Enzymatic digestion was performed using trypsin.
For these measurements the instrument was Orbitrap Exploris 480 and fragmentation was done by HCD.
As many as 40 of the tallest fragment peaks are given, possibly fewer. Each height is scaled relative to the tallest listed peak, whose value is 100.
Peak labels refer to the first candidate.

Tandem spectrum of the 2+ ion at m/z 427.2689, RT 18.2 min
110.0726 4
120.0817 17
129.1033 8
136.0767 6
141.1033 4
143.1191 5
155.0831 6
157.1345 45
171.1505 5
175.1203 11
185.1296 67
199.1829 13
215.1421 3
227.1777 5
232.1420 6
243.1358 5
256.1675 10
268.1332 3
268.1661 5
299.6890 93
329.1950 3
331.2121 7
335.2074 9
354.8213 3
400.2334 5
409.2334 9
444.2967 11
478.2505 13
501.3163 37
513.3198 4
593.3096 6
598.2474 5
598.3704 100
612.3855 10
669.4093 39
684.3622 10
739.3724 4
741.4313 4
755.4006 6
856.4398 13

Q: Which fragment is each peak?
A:
* 175.1203 = y1
* 232.1420 = y2
* 331.2121 = y3
* 444.2967 = y4
* 501.3163 = y5
* 598.3704 = y6
* 299.6890 = y6++
* 669.4093 = y7
* 335.2074 = y7++
* 185.1296 = b2
* 256.1675 = b3
* 157.1345 = a2
* 155.0831 = int(PG)
* 268.1661 = int(PGL)

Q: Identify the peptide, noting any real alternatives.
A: ALAPGLVGR (secure)

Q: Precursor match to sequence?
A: The error is +6.0 ppm, given a calculated m/z of 427.2663.

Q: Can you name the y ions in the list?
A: y1, y2, y3, y4, y5, y6 and y7.

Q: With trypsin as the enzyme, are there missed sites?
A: It has none.